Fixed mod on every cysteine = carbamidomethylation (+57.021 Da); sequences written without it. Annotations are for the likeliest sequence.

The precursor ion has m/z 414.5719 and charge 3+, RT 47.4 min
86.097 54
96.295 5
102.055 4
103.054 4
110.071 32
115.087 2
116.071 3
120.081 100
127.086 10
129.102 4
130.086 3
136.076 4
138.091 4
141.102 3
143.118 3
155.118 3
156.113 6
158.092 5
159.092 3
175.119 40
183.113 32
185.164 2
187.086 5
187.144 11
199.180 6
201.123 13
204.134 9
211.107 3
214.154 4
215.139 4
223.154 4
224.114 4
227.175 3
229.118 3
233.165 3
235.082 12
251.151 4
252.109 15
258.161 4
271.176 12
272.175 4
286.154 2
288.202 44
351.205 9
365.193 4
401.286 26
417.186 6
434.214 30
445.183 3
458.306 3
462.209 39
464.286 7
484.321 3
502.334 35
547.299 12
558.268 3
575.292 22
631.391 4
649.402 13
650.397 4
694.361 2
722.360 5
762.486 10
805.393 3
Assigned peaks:
175.119	y1 +R
288.202	y2 +I
401.286	y3 +I
502.334	y4 +T
649.402	y5 +F
762.486	y6 +L
229.118	b2 +EV
158.092	y1-NH3
271.176	y2-NH3
484.321	y4-H2O
631.391	y5-H2O
211.107	b2-H2O
462.209	b4-H2O
575.292	b5-H2O
722.360	b6-H2O
102.055	a1
201.123	a2
187.144	internal-TI-CO
199.180	internal-II-CO
215.139	internal-TI
223.154	internal-HL-CO
224.114	internal-NH-CO
227.175	internal-II
251.151	internal-HL
252.109	internal-NH
365.193	internal-NHL
86.097	immonium L/I
110.071	immonium H
120.081	immonium F
Proposed sequence: EVNHLFTIIR (confidence 0.99)
Mods: none | Chemical formula: C57H92N16O15 | Mass error: +0.9 ppm | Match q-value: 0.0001 | From protein: Galactose/methyl galactoside import ATP-binding protein MglA (mglA, Q8X5D9) | Species: Escherichia coli | Measured neutral mass: 1240.694 Da | Residues whose order the peaks leave open: E1-V2, N3-H4

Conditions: Material from Escherichia coli was analysed. Protease: trypsin. Acquisition details: instrument Q Exactive, fragmentation HCD.